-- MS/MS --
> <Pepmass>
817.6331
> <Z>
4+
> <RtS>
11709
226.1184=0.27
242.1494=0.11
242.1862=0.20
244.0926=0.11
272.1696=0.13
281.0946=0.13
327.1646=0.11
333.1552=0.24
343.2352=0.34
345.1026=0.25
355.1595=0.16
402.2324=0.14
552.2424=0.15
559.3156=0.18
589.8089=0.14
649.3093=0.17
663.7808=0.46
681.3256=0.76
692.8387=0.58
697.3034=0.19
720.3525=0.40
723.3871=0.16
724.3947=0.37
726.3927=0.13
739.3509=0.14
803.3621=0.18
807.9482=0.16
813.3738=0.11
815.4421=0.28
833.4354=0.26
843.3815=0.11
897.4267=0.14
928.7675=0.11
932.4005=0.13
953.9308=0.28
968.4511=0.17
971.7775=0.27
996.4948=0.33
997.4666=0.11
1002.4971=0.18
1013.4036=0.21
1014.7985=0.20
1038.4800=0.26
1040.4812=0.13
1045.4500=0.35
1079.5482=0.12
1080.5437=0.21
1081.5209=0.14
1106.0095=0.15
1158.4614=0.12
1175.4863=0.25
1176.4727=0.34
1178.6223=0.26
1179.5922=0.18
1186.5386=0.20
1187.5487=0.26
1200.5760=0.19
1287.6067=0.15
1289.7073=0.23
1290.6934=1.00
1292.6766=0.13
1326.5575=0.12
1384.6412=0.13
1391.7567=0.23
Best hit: GPAEEEKRPLAPEEEEDAGC[Carboxymethyl]RDLESLSPR
Chance of being right: 90%
Mods: carboxymethylation on C20; Calculated mass: 3266.4997 Da; Bonds covered: 11 of 28; Source protein: Family with sequence similarity 131 member B (FAM131B, A0A5F4VYL7); Location: 461-489; Precursor neutral mass: 3266.503 Da; Order not shown by the fragments: G1-P2, E6-R8, P9-A11, P12-E13, E16-D17, A18-E24, S25-S27, P28-R29
Marked peaks:
- 226.1184: b3
- 244.0926: internal DAG
- 272.1696: y2
- 327.1646: a4
- 355.1595: b4
- 559.3156: y5
- 589.8089: b11++
- 681.3256: y12++
- 697.3034: y18+++
- 803.3621: y14++
- 813.3738: precursor-NH3++++
- 897.4267: b8
- 928.7675: y24+++
- 932.4005: y16++
- 953.9308: b17++
- 971.7775: y25+++
- 1014.7985: y26+++
- 1038.4800: y27+++
- 1045.4500: y18++
- 1178.6223: b11

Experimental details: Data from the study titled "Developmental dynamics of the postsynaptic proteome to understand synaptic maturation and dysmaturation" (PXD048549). The study covers Callithrix jacchus and Mus musculus. Sample conditions: health: normal; time: adult; extract: postsynaptic density fraction. The protein sample was treated with trypsin for digestion. Setup: Q Exactive HF-X, HCD.